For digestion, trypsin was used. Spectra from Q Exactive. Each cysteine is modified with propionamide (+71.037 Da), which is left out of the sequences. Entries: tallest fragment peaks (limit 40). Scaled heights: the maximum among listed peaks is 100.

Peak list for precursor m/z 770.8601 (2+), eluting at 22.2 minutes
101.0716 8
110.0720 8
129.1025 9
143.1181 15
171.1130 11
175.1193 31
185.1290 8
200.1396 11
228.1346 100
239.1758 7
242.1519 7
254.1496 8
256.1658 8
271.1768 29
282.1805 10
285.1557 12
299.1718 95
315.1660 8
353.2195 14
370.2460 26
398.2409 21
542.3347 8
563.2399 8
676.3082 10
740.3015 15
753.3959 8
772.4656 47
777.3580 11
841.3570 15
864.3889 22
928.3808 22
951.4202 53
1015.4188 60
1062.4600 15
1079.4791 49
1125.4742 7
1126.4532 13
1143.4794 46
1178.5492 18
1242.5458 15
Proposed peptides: {"GGLAVQSSTGTM(ox)MER": "toss-up, 50%", "GGLAVQSSTGTMM(ox)ER": "toss-up, 50%"}
Assigned peaks, assuming the first: immonium Q at 101.07, GL-CO internal at 143.12, GL internal at 171.11, y1 at 175.12, LA internal at 185.13, a3 at 200.14, b3 at 228.13, GLA internal at 242.15, a4 at 271.18, b4 at 299.17, VQS internal at 315.17, a5 at 370.25, b5 at 398.24, y10-H2O++ at 563.24, y6-CH4SO at 676.31, y6 at 740.30, y7-CH4SO at 777.36, y7 at 841.36, y8-CH4SO at 864.39, y8 at 928.38, y9-CH4SO at 951.42, y9 at 1015.42, y10-CH4SO at 1079.48, y10-H2O at 1125.47, y10-NH3 at 1126.45, y10 at 1143.48, y11-CH4SO at 1178.55, y11 at 1242.55